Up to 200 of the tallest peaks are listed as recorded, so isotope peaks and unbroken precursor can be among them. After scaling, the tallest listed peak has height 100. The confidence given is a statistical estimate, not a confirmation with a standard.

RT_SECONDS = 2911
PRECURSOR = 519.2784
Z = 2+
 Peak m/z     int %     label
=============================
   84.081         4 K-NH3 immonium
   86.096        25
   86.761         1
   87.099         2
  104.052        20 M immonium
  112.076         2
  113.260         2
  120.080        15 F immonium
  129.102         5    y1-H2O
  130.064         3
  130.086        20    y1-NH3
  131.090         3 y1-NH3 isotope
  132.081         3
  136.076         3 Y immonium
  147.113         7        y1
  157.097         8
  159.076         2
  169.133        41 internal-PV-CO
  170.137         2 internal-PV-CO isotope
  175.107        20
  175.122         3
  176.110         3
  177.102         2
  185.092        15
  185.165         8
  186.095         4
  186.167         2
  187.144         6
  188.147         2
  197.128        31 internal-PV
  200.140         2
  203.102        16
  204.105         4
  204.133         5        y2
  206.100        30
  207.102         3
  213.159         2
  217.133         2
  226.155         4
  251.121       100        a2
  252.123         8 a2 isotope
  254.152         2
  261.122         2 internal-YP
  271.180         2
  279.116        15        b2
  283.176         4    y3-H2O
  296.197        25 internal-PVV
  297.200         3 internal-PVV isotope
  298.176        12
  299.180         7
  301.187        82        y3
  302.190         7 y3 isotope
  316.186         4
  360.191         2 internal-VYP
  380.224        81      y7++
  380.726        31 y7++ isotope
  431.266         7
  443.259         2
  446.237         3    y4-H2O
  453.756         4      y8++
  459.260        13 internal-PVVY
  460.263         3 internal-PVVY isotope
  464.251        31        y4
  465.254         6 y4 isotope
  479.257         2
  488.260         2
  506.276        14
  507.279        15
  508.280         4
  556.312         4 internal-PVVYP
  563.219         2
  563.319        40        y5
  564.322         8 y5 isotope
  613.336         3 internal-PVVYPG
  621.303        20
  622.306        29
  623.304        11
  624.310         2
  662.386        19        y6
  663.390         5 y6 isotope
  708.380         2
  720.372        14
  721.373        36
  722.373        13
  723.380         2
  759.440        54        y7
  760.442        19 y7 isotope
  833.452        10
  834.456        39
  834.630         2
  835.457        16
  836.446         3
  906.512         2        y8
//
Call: MFPVVYPGK
Confidence in the match: very high
Mods: none; Elemental formula: C51H76N10O11S; Mass error: +0.6 ppm; Explained intensity: 62%; Protein: Subtilisin-like protease SBT1.6 (SBT1.6, O49607); Position in protein: 365-373; Residues whose order the peaks leave open: none

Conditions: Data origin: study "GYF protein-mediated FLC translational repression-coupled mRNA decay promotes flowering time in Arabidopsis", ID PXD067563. Species of origin: Arabidopsis thaliana. Conditions of this sample: material: seedlings; time: 1 week old; genotype: wild type; treatment: GFP-Trap pull-down; extract: GFP-Trap immunoprecipitate, on-bead digest. The proteins underwent trypsin digestion. Instrument: Orbitrap Eclipse; fragmentation: HCD.